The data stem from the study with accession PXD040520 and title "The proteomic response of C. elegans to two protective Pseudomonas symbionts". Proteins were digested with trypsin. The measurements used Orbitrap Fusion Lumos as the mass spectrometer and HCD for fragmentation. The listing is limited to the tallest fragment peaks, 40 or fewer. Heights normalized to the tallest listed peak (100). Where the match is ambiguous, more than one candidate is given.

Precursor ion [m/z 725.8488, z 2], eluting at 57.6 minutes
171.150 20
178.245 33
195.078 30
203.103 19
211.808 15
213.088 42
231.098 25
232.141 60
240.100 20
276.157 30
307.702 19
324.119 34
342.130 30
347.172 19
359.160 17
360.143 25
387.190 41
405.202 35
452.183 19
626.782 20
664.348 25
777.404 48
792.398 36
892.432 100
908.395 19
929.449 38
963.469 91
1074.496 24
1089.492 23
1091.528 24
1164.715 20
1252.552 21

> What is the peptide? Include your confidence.
VVYC(cam)HQVFAN(deam)GR (prob. 99%)

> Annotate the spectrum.
ion	m/z
a2	171.150
y2	232.141
y3	347.172
y10^2	626.782
y6	664.348
y7	792.398
y8	929.449
y9	1089.492
y10	1252.552

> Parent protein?
Papilin (mig-6, O76840), residues 426 to 437.

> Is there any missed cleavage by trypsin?
None.

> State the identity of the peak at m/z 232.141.
m/z 232.141 is labelled y2, which refers to the last 2 residues (GR), charge 1+.

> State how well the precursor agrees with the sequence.
The calculated value is m/z 725.8484, and the resulting error is +0.5 ppm.